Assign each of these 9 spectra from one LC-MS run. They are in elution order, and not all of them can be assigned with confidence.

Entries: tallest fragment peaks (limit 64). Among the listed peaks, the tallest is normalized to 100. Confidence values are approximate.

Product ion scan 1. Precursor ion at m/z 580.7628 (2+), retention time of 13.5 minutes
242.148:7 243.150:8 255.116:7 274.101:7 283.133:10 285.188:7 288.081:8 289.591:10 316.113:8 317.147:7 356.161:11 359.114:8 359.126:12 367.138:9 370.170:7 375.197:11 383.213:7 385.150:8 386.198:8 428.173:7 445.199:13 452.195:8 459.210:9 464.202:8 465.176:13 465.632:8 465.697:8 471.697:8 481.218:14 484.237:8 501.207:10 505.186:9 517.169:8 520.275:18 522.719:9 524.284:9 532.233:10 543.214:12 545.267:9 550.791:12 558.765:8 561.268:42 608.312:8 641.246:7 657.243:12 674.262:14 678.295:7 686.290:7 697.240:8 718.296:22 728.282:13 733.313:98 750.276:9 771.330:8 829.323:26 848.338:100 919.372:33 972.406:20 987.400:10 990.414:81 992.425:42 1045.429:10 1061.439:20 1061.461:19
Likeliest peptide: VAAAN[Deamidated]GDADEAR, very strong, 99%
Intensity explained: 44%; Cleavages seen: 7 of 11; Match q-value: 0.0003; Measured neutral mass: 1159.511 Da
Ion assignments: y3 = 375.197, y5 = 561.268, y7 = 733.313, y8 = 848.338, y9 = 919.372, y10 = 990.414, y11 = 1061.439, b3 = 242.148, y10-H2O = 972.406, y11-NH3++ = 522.719, int N[Deamidated]GD = 288.081, int ADE = 316.113

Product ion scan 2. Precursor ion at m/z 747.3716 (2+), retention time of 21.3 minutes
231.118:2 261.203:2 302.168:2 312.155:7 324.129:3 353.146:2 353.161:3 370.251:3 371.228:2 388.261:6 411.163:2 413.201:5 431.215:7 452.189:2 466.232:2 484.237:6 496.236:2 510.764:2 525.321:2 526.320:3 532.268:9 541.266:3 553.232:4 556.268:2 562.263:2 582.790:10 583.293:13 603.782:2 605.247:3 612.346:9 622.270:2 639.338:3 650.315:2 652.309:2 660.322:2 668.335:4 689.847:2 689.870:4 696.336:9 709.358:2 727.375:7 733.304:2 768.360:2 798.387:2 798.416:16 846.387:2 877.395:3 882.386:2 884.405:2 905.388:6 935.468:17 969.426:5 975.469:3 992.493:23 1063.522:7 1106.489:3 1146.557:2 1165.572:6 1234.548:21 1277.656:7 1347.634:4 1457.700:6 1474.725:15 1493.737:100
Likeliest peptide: DTITAGHADSHQLK, very strong, 99%
Intensity explained: 79%; Cleavages seen: 13 of 13; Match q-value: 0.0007; Measured neutral mass: 1492.729 Da
Ion assignments: y3 = 388.261, y4 = 525.321, y5 = 612.346, y6 = 727.375, y7 = 798.416, y8 = 935.468, y9 = 992.493, y10 = 1063.522, y10++ = 532.268, y11++ = 582.790, y12 = 1277.656, y12++ = 639.338, y13++ = 689.847, b4 = 431.215, b7 = 696.336, b9 = 882.386, b10 = 969.426, b11 = 1106.489, b12 = 1234.548, b13 = 1347.634, y3-NH3 = 371.228, y6-H2O = 709.358, y9-NH3 = 975.469, y11-H2O = 1146.557, b3-H2O = 312.155, b4-H2O = 413.201, b5-H2O = 484.237, b6-H2O = 541.266, a3 = 302.168, a7 = 668.335, precursor = 1493.737, int HAD = 324.129, int SHQ = 353.161, int HADS = 411.163, y11++ M+1 = 583.293

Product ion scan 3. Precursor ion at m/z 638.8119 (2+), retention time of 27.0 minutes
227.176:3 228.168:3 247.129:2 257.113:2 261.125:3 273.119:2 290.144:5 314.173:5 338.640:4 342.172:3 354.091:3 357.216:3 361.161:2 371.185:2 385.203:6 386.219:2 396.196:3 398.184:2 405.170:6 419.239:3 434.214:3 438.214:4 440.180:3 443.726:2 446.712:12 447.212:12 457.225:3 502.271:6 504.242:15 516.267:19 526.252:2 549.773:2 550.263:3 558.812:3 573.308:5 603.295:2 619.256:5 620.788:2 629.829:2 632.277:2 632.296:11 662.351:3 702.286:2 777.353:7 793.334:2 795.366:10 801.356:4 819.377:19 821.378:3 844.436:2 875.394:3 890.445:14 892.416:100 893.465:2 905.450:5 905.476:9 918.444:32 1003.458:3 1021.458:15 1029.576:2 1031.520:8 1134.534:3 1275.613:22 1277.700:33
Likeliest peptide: AALEPYQVDDR, very strong, 99%
Intensity explained: 47%; Cleavages seen: 9 of 10; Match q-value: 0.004; Measured neutral mass: 1275.609 Da
Ion assignments: y2 = 290.144, y3 = 405.170, y4 = 504.242, y5 = 632.296, y6 = 795.366, y6++ = 398.184, y7 = 892.416, y7++ = 446.712, y8 = 1021.458, y9 = 1134.534, y10++ = 603.295, b4 = 385.203, y2-NH3 = 273.119, y6-H2O = 777.353, y7-NH3 = 875.394, y8-H2O = 1003.458, a3 = 228.168, int PY = 261.125, int ALE = 314.173, y7++ M+1 = 447.212

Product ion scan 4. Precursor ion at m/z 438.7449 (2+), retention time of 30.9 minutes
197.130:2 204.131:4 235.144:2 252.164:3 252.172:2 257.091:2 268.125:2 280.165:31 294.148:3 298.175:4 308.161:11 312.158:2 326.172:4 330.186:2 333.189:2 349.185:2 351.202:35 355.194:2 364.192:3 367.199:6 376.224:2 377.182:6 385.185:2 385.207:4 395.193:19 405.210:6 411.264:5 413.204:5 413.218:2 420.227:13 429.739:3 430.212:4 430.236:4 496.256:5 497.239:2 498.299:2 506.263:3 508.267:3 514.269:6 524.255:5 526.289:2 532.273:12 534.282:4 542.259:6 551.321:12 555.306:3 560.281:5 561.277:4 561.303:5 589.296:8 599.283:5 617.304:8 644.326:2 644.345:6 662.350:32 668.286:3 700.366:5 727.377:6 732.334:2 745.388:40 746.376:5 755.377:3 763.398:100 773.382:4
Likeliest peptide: IET[Dehydrated]ISFGK, weak, 55% / IE[Dehydrated]TISFGK, very weak, 20% / ITE[Dehydrated]ISFGK, very weak, 10% / something unlisted, very weak, 15%
Measured neutral mass: 875.475 Da
Ion assignments, taking the likeliest candidate: y2 = 204.131, y3 = 351.202, y5 = 551.321, y7 = 763.398, b3 = 326.172, b5 = 526.289, y4-H2O = 420.227, y7-H2O = 745.388, y7-NH3 = 746.376, b3-H2O = 308.161, a3 = 298.175, precursor-H2O++ = 429.739, precursor-NH3++ = 430.236, int T[Dehydrated]I = 197.130, int ET[Dehydrated]IS = 413.204

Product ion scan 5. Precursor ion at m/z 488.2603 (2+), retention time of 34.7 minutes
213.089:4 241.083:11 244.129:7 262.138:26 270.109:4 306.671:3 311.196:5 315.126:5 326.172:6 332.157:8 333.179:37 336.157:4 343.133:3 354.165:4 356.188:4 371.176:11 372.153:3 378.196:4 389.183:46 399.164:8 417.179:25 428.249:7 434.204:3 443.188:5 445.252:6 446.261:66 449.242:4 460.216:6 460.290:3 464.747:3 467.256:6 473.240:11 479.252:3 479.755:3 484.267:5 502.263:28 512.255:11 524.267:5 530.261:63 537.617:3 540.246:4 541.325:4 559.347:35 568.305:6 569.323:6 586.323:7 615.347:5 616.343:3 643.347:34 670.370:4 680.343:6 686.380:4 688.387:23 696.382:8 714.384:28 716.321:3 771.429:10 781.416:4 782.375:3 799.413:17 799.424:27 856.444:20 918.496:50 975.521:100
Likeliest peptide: GFT[Dehydrated]EILADK, strong, 85% / something unlisted, very weak, 15%
Intensity explained: 70%; Cleavages seen: 7 of 8; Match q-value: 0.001; Measured neutral mass: 974.506 Da
Ion assignments: y2 = 262.138, y3 = 333.179, y4 = 446.261, y5 = 559.347, y6 = 688.387, y7 = 771.429, y8 = 918.496, b4 = 417.179, b5 = 530.261, b6 = 643.347, b7 = 714.384, y2-H2O = 244.129, y4-H2O = 428.249, y6-H2O = 670.370, b4-H2O = 399.164, b5-H2O = 512.255, b7-H2O = 696.382, a4 = 389.183, a6 = 615.347, precursor-H2O++ = 479.252, precursor-NH3++ = 479.755, precursor = 975.521, int T[Dehydrated]E = 213.089, int T[Dehydrated]EI = 326.172, int FT[Dehydrated]EI = 473.240

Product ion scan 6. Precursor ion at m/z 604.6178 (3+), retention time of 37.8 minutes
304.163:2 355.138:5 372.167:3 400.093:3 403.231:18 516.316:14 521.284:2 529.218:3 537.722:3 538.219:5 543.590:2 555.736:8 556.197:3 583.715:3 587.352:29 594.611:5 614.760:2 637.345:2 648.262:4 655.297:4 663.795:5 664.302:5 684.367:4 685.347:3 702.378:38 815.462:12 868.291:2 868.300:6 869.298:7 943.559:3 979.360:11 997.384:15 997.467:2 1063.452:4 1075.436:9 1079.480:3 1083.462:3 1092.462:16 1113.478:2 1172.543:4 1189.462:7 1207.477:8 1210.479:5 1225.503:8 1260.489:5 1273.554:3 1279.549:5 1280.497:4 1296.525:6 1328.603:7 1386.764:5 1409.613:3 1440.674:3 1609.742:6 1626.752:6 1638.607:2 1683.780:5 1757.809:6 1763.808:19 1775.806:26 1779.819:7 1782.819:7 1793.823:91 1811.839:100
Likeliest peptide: unidentified
Measured neutral mass: 1810.832 Da

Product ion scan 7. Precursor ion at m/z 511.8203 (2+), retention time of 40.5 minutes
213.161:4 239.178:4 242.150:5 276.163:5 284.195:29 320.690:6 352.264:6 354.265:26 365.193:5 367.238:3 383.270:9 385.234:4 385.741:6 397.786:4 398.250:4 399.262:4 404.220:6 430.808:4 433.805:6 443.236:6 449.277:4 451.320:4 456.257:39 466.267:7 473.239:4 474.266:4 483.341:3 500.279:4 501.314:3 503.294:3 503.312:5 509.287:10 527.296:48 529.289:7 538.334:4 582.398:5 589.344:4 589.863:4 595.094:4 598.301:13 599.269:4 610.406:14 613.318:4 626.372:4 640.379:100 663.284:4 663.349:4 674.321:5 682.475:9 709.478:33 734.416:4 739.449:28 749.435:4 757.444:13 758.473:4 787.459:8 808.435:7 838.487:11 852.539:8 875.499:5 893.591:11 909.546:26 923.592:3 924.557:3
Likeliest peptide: LGLVLAE[Dehydrated]IGR, moderate, 80% / something unlisted, very weak, 20%
Measured neutral mass: 1021.626 Da
Ion assignments: y4 = 456.257, y5 = 527.296, y6 = 640.379, y6++ = 320.690, y7 = 739.449, y8 = 852.539, y9 = 909.546, b3 = 284.195, b4 = 383.270, y5-H2O = 509.287, precursor-NH3++ = 503.312, int LV = 213.161

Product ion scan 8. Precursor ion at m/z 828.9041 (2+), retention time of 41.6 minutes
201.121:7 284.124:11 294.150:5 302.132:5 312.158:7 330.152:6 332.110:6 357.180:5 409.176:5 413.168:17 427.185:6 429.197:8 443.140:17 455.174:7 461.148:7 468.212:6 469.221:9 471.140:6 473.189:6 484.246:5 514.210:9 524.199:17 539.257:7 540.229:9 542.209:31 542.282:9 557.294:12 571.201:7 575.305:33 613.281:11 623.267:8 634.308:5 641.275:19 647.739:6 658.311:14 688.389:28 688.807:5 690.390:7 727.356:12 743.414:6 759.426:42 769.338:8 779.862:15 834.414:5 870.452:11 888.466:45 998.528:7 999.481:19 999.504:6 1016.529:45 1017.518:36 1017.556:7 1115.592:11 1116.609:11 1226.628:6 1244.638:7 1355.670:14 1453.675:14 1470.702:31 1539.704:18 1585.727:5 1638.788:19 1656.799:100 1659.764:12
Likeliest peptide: VSDE[Dehydrated]EVQEALDELAK, moderate, 80% / VSD[Dehydrated]EEVQEALDELAK, very weak, 5% / something unlisted, very weak, 15%
Localization is not certain.
Measured neutral mass: 1655.794 Da
Ion assignments, taking the likeliest candidate: y5 = 575.305, y6 = 688.389, y7 = 759.426, y8 = 888.466, y9 = 1016.529, y10 = 1115.592, y11 = 1244.638, y12 = 1355.670, y13 = 1470.702, b3 = 302.132, b4 = 413.168, b5 = 542.209, b6 = 641.275, b7 = 769.338, y2-NH3 = 201.121, y5-H2O = 557.294, y8-H2O = 870.452, y9-H2O = 998.528, y9-NH3 = 999.504, y11-H2O = 1226.628, y13-NH3 = 1453.675, y14-H2O = 1539.704, b3-H2O = 284.124, b5-H2O = 524.199, b6-H2O = 623.267, a6 = 613.281, precursor = 1656.799, int EVQ = 357.180, int EALD = 429.197, int SDE[Dehydrated]E = 443.140, int DE[Dehydrated]EV = 455.174, int E[Dehydrated]EVQ = 468.212

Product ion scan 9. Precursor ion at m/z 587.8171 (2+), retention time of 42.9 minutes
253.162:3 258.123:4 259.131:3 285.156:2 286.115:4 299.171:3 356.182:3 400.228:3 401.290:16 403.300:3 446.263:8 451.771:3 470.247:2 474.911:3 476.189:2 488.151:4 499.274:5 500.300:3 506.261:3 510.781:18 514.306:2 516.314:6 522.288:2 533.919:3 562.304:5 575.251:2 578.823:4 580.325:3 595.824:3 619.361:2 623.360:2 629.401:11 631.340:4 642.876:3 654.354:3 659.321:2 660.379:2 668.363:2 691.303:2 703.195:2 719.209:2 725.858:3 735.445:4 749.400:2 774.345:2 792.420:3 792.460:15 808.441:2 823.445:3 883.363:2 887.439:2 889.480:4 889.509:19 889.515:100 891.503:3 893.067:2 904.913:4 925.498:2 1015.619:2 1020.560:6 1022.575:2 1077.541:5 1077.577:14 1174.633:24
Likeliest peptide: PGMPYLDILR, very strong, 99%
Intensity explained: 56%; Cleavages seen: 8 of 9; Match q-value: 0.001; Measured neutral mass: 1173.620 Da
Ion assignments: y3 = 401.290, y4 = 516.314, y5 = 629.401, y6 = 792.460, y7 = 889.515, y8 = 1020.560, y8++ = 510.781, y9 = 1077.577, b6 = 659.321, b7 = 774.345, b8 = 887.439, precursor = 1174.633

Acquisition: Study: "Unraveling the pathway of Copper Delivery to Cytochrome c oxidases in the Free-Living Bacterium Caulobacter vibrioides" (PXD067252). The sample derives from Caulobacter vibrioides NA1000. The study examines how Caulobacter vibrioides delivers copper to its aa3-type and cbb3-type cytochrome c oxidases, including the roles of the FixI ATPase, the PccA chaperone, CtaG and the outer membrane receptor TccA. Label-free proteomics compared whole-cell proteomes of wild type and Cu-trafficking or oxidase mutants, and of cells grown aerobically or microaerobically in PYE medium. Conditions of this sample: strain: NA1000; material: whole cells. Protease for the digest: trypsin. Acquisition was done on timsTOF Pro.